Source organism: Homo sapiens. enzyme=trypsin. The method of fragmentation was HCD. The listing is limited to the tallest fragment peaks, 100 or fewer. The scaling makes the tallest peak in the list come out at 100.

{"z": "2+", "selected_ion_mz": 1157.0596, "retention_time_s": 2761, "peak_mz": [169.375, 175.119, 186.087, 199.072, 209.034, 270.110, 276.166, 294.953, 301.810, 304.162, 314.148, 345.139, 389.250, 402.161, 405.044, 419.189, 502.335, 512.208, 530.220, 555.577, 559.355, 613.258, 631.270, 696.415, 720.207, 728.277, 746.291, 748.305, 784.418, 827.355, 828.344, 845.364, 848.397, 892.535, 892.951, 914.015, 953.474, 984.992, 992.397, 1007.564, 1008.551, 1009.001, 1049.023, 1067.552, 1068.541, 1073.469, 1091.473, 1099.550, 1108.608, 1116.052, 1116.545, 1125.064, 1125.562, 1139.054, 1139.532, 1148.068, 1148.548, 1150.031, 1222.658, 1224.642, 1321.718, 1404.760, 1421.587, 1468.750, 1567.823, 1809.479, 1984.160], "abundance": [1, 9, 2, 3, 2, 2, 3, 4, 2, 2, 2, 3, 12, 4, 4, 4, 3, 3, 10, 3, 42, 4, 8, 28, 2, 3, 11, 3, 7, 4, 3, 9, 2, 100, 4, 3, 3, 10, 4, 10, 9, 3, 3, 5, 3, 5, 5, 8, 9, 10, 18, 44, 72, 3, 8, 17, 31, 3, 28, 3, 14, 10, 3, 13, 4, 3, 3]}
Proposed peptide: DTQGQTDVM(ox)VNTDPVHGLLTR
How sure: 99%
Modified residues: oxidation on M9
Calculated monoisotopic mass: 2312.1067 Da
Intensity explained: 81%
Protein: KN motif and ankyrin repeat domain-containing protein 4 (KANK4, Q5T7N3)
Residues: 405-425
Precursor neutral mass: 2312.105 Da
Order not fixed by the main ion series: P14-V15
Peak labels:
- y8, 892.535
- prec-CH4SO^2+ M+1, 1125.562
- prec-CH4SO^2+, 1125.064
- y5, 559.355
- prec-NH3^2+, 1148.548
- y6, 696.415
- y11, 1222.658
- y12, 1321.718
- y13, 1468.750
- y3, 389.250
- b7, 746.291
- y13-CH4SO, 1404.760
- b5, 530.220
- y18^2+, 984.992
- y9, 1007.564
- y1, 175.119
- y10, 1108.608
- b8, 845.364
- b6, 631.270
- y20^2+, 1099.550
- y14^2+, 784.418
- y20-CH4SO^2+, 1067.552
- b10, 1091.473
- b8-H2O, 827.355
- b6-H2O, 613.258
- y14, 1567.823
- b4, 402.161
- b9, 992.397
- b8-NH3, 828.344
- b13, 1421.587
- y19^2+, 1049.023
- b3, 345.139
- b2-H2O, 199.072
- y4, 502.335
- b5-H2O, 512.208
- y2, 276.166
- b7-H2O, 728.277
- int(QG), 186.087
- int(QGQ), 314.148